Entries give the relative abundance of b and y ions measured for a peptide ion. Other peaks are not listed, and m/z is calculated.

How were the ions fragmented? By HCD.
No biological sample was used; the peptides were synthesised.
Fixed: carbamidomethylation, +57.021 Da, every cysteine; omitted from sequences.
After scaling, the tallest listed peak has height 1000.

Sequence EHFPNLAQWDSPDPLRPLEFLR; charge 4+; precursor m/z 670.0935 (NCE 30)
Mz:175.119 abundance:55 id:y1, Mz:267.109 abundance:58 id:b2, Mz:369.682 abundance:114 id:b6^2, Mz:405.201 abundance:128 id:b7^2, Mz:414.177 abundance:145 id:b3, Mz:451.594 abundance:76 id:y11^3, Mz:570.848 abundance:781 id:y9^2, Mz:625.273 abundance:295 id:b5,
Mz:676.888 abundance:549 id:y11^2, Mz:677.398 abundance:387 id:y5, Mz:720.404 abundance:705 id:y12^2, Mz:738.357 abundance:356 id:b6, Mz:777.917 abundance:1000 id:y13^2, Mz:809.394 abundance:294 id:b7, Mz:870.957 abundance:926 id:y14^2, Mz:934.986 abundance:492 id:y15^2,
Mz:937.453 abundance:300 id:b8

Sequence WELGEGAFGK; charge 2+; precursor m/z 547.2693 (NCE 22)
Mz:147.113 abundance:11 id:y1, Mz:204.134 abundance:56 id:y2, Mz:316.129 abundance:799 id:b2, Mz:351.203 abundance:47 id:y3, Mz:389.708 abundance:17 id:y8^2, Mz:422.240 abundance:13 id:y4, Mz:429.213 abundance:120 id:b3, Mz:454.230 abundance:2 id:y9^2,
Mz:479.261 abundance:136 id:y5, Mz:486.235 abundance:12 id:b4, Mz:608.304 abundance:46 id:y6, Mz:615.277 abundance:21 id:b5, Mz:665.325 abundance:386 id:y7, Mz:672.299 abundance:2 id:b6, Mz:743.336 abundance:11 id:b7, Mz:778.409 abundance:1000 id:y8,
Mz:890.404 abundance:21 id:b8, Mz:907.452 abundance:161 id:y9, Mz:947.426 abundance:6 id:b9

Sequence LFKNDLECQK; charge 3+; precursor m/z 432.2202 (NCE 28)
Mz:147.113 abundance:140 id:y1, Mz:261.160 abundance:51 id:b2, Mz:275.171 abundance:48 id:y2, Mz:309.666 abundance:125 id:b5^2, Mz:435.202 abundance:211 id:y3, Mz:517.750 abundance:496 id:y8^2, Mz:564.245 abundance:470 id:y4, Mz:591.285 abundance:1000 id:y9^2,
Mz:618.325 abundance:247 id:b5, Mz:677.329 abundance:92 id:y5, Mz:731.409 abundance:40 id:b6, Mz:792.356 abundance:86 id:y6, Mz:906.399 abundance:284 id:y7

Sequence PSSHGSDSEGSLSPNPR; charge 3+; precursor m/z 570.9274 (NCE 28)
Mz:175.119 abundance:27 id:y1, Mz:185.092 abundance:31 id:b2, Mz:242.137 abundance:139 id:y4^2, Mz:272.172 abundance:48 id:y2, Mz:285.653 abundance:114 id:y5^2, Mz:334.635 abundance:49 id:b7^2, Mz:342.195 abundance:22 id:y6^2, Mz:378.151 abundance:44 id:b8^2,
Mz:385.711 abundance:15 id:y7^2, Mz:386.215 abundance:38 id:y3, Mz:409.183 abundance:25 id:b4, Mz:442.673 abundance:135 id:b9^2, Mz:471.183 abundance:178 id:b10^2, Mz:483.267 abundance:665 id:y4, Mz:514.699 abundance:189 id:b11^2, Mz:522.259 abundance:19 id:y10^2,
Mz:570.299 abundance:1000 id:y5, Mz:614.757 abundance:115 id:b13^2, Mz:668.263 abundance:37 id:b7, Mz:683.383 abundance:151 id:y6, Mz:755.295 abundance:50 id:b8, Mz:770.416 abundance:73 id:y7, Mz:827.437 abundance:140 id:y8, Mz:884.338 abundance:81 id:b9,
Mz:941.360 abundance:80 id:b10, Mz:1028.392 abundance:143 id:b11, Mz:1141.476 abundance:27 id:b12, Mz:1228.508 abundance:24 id:b13

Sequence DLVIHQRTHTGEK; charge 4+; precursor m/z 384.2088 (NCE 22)
Mz:147.113 abundance:17 id:y1, Mz:217.616 abundance:6 id:y4^2, Mz:229.118 abundance:104 id:b2, Mz:319.502 abundance:5 id:y8^3, Mz:328.187 abundance:11 id:b3, Mz:333.177 abundance:10 id:y3, Mz:353.698 abundance:5 id:b6^2, Mz:365.188 abundance:142 id:y9^3,
Mz:402.883 abundance:315 id:y10^3, Mz:414.720 abundance:7 id:y7^2, Mz:434.225 abundance:8 id:y4, Mz:435.906 abundance:1000 id:y11^3, Mz:463.241 abundance:9 id:b12^3, Mz:473.600 abundance:46 id:y12^3, Mz:478.749 abundance:54 id:y8^2, Mz:547.279 abundance:218 id:y9^2,
Mz:550.802 abundance:5 id:b9^2, Mz:603.821 abundance:35 id:y10^2

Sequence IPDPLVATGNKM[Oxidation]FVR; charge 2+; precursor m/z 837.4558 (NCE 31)
Mz:175.119 abundance:125 id:y1, Mz:211.144 abundance:190 id:b2, Mz:326.171 abundance:224 id:b3, Mz:421.256 abundance:28 id:y3, Mz:423.224 abundance:182 id:b4, Mz:520.271 abundance:35 id:y9^2, Mz:536.308 abundance:120 id:b5, Mz:568.291 abundance:19 id:y4,
Mz:569.805 abundance:91 id:y10^2, Mz:626.348 abundance:29 id:y11^2, Mz:635.376 abundance:128 id:b6, Mz:674.874 abundance:1000 id:y12^2, Mz:706.413 abundance:24 id:b7, Mz:732.387 abundance:143 id:y13^2, Mz:780.914 abundance:516 id:y14^2, Mz:810.429 abundance:29 id:y6,
Mz:867.451 abundance:136 id:y7, Mz:968.498 abundance:214 id:y8, Mz:1039.535 abundance:514 id:y9, Mz:1138.604 abundance:231 id:y10, Mz:1251.688 abundance:32 id:y11, Mz:1348.741 abundance:162 id:y12, Mz:1463.767 abundance:120 id:y13

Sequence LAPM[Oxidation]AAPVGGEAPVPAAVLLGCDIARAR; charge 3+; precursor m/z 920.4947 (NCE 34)
Mz:175.119 abundance:64 id:y1, Mz:185.128 abundance:20 id:b2, Mz:246.156 abundance:7 id:y2, Mz:282.181 abundance:15 id:b3, Mz:293.693 abundance:20 id:y5^2, Mz:351.206 abundance:9 id:y6^2, Mz:429.217 abundance:15 id:b4, Mz:500.254 abundance:36 id:b5,
Mz:571.291 abundance:37 id:b6, Mz:586.378 abundance:59 id:y5, Mz:741.914 abundance:58 id:y14^2, Mz:839.975 abundance:91 id:y16^2, Mz:875.493 abundance:104 id:y17^2, Mz:918.457 abundance:12 id:y8, Mz:940.015 abundance:18 id:y18^2, Mz:968.525 abundance:62 id:y19^2,
Mz:997.036 abundance:296 id:y20^2, Mz:1031.542 abundance:17 id:y9, Mz:1046.570 abundance:54 id:y21^2, Mz:1095.097 abundance:1000 id:y22^2, Mz:1130.615 abundance:121 id:y23^2, Mz:1144.625 abundance:20 id:y10, Mz:1166.134 abundance:112 id:y24^2, Mz:1239.651 abundance:14 id:y25^2,
Mz:1257.664 abundance:13 id:b26^2, Mz:1482.821 abundance:27 id:y14

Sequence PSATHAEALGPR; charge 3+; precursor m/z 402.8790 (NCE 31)
Mz:175.119 abundance:283 id:y1, Mz:185.092 abundance:131 id:b2, Mz:247.622 abundance:648 id:b5^2, Mz:256.129 abundance:56 id:b3, Mz:272.172 abundance:122 id:y2, Mz:283.140 abundance:221 id:b6^2, Mz:329.193 abundance:473 id:y3, Mz:347.661 abundance:314 id:b7^2,
Mz:357.177 abundance:62 id:b4, Mz:383.180 abundance:153 id:b8^2, Mz:425.730 abundance:742 id:y8^2, Mz:442.277 abundance:348 id:y4, Mz:476.254 abundance:335 id:y9^2, Mz:494.236 abundance:166 id:b5, Mz:511.773 abundance:141 id:y10^2, Mz:513.314 abundance:660 id:y5,
Mz:555.289 abundance:1000 id:y11^2, Mz:642.357 abundance:668 id:y6, Mz:713.394 abundance:879 id:y7, Mz:850.453 abundance:175 id:y8, Mz:951.501 abundance:43 id:y9

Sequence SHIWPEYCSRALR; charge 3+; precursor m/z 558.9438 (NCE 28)
Mz:175.119 abundance:50 id:y1, Mz:225.098 abundance:781 id:b2, Mz:338.182 abundance:419 id:b3, Mz:463.237 abundance:79 id:y7^2, Mz:524.262 abundance:67 id:b4, Mz:527.759 abundance:14 id:y8^2, Mz:576.285 abundance:676 id:y9^2, Mz:669.325 abundance:1000 id:y10^2,
Mz:725.867 abundance:998 id:y11^2, Mz:750.357 abundance:17 id:b6, Mz:1151.563 abundance:6 id:y9

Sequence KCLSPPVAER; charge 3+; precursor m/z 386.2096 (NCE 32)
Mz:175.119 abundance:668 id:y1, Mz:245.128 abundance:53 id:b4^2, Mz:286.164 abundance:96 id:y5^2, Mz:289.133 abundance:45 id:b2, Mz:293.655 abundance:25 id:b5^2, Mz:304.162 abundance:83 id:y2, Mz:334.690 abundance:82 id:y6^2, Mz:342.181 abundance:15 id:b6^2,
Mz:375.199 abundance:770 id:y3, Mz:402.217 abundance:105 id:b3, Mz:474.267 abundance:587 id:y4, Mz:489.249 abundance:793 id:b4, Mz:514.763 abundance:23 id:y9^2, Mz:571.320 abundance:1000 id:y5, Mz:586.302 abundance:224 id:b5, Mz:668.373 abundance:30 id:y6,
Mz:755.405 abundance:17 id:y7

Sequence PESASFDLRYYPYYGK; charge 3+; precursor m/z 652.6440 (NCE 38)
Mz:147.113 abundance:389 id:y1, Mz:204.134 abundance:1000 id:y2, Mz:227.103 abundance:549 id:b2, Mz:314.135 abundance:215 id:b3, Mz:367.198 abundance:626 id:y3, Mz:385.172 abundance:56 id:b4, Mz:472.204 abundance:25 id:b5, Mz:502.246 abundance:73 id:b9^2,
Mz:530.261 abundance:86 id:y4, Mz:555.274 abundance:9 id:y8^2, Mz:583.777 abundance:105 id:b10^2, Mz:611.816 abundance:141 id:y9^2, Mz:627.314 abundance:222 id:y5, Mz:665.309 abundance:41 id:b11^2, Mz:669.330 abundance:23 id:y10^2, Mz:713.836 abundance:28 id:b12^2,
Mz:734.299 abundance:37 id:b7, Mz:742.864 abundance:12 id:y11^2, Mz:786.380 abundance:34 id:y12^2, Mz:790.377 abundance:31 id:y6, Mz:847.383 abundance:9 id:b8, Mz:865.415 abundance:55 id:y14^2, Mz:929.936 abundance:29 id:y15^2, Mz:953.440 abundance:22 id:y7,
Mz:1003.484 abundance:21 id:b9, Mz:1109.542 abundance:15 id:y8, Mz:1166.548 abundance:24 id:b10, Mz:1222.625 abundance:55 id:y9, Mz:1329.611 abundance:55 id:b11, Mz:1337.652 abundance:80 id:y10, Mz:1484.721 abundance:16 id:y11, Mz:1571.753 abundance:24 id:y12

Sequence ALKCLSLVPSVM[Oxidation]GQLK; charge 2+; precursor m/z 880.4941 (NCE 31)
Mz:147.113 abundance:33 id:y1, Mz:260.197 abundance:28 id:y2, Mz:445.277 abundance:80 id:y4, Mz:473.254 abundance:234 id:b4, Mz:586.338 abundance:133 id:b5, Mz:592.312 abundance:35 id:y5, Mz:673.370 abundance:79 id:b6, Mz:691.381 abundance:32 id:y6,
Mz:786.454 abundance:131 id:b7, Mz:788.433 abundance:138 id:y14^2, Mz:875.466 abundance:1000 id:y8, Mz:885.523 abundance:196 id:b8, Mz:974.534 abundance:250 id:y9, Mz:1087.618 abundance:119 id:y10, Mz:1174.650 abundance:263 id:y11, Mz:1287.734 abundance:113 id:y12,
Mz:1447.765 abundance:72 id:y13